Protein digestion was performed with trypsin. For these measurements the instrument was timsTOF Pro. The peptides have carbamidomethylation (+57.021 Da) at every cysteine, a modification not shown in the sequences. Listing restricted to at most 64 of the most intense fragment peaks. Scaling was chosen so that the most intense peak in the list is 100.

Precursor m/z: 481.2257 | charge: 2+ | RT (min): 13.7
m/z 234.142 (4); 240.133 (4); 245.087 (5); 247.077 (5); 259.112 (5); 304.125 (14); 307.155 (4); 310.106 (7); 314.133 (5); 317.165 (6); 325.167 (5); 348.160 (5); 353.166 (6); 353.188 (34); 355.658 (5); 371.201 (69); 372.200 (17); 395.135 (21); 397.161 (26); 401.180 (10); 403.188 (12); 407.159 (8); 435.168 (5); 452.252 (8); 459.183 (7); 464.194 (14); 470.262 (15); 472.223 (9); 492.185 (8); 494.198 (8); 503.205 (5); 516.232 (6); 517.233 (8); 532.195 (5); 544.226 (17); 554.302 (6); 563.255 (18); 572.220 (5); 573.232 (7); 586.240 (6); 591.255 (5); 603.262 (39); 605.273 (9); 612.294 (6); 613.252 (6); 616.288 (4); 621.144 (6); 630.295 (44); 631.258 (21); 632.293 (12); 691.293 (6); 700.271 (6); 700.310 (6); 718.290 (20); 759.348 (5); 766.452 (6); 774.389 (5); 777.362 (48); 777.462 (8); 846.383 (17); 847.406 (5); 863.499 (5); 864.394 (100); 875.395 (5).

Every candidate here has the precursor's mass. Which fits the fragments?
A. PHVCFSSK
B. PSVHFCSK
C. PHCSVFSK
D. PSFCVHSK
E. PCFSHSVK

The peptide is PSFCVHSK (D).

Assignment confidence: 0.99
Annotation: y_2 = 234.142 | y_3-H2O = 353.188 | y_3 = 371.201 | SFC internal = 395.135 | CVH internal = 397.161 | y_4-H2O = 452.252 | a_4 = 464.194 | y_4 = 470.262 | parent-H2O++ = 472.223 | b_4 = 492.185 | SFCV internal = 494.198 | FCVH internal = 544.226 | a_5 = 563.255 | b_5 = 591.255 | y_5 = 630.295 | y_6-H2O = 759.348 | y_6 = 777.362 | y_7-H2O = 846.383 | y_7 = 864.394